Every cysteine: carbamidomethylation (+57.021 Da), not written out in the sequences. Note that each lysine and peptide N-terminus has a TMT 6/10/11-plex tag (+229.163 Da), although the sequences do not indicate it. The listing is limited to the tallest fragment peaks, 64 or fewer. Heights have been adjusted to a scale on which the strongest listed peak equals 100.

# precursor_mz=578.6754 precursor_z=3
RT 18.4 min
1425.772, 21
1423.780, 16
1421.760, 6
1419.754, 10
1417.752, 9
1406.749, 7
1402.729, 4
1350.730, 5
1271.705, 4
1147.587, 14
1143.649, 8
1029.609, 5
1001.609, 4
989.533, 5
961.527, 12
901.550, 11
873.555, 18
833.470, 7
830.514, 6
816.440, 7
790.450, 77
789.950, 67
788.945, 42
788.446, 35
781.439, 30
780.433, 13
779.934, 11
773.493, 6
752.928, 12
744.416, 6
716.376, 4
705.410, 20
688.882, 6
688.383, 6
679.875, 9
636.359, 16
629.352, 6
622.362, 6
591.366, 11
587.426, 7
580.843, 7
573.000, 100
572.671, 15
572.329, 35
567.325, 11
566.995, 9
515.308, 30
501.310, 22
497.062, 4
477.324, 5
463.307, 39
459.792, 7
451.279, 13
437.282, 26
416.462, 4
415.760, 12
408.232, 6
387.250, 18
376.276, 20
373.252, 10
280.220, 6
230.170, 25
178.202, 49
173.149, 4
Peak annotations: cleaved tag 230.17 | y1 376.28 | b3++ 387.25 | y5-H2O++ 408.23 | b4++ 415.76 | b5++ 451.28 | y2 463.31 | b6++ 515.31 | b7++ 572.33 | precursor-H2O+++ 572.67 | precursor-NH3+++ 573.00 | b1 587.43 | y3 591.37 | b8++ 636.36 | b9++ 679.88 | y4-NH3 688.38 | y4 705.41 | b3 773.49 | y5-NH3 816.44 | b4 830.51 | y5 833.47 | a5 873.56 | b5 901.55 | y7 961.53 | a6 1001.61 | b6 1029.61 | b7 1143.65 | y9 1147.59 | b8 1271.71
Top hit: KGEGAQNQSK
Confidence in the match: 99%
Modified residues: only the fixed ones; Source protein: Ribosome-binding protein 1 (Rrbp1, Q99PL5); Species: Mus musculus; Precursor neutral mass: 1733.004 Da; Order taken from the database: G2-E3

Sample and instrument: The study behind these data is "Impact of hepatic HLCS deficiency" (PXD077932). organism=Mus musculus. Protease for the digest: trypsin. The mass spectrometer used was Orbitrap Fusion Lumos, with HCD as the fragmentation method.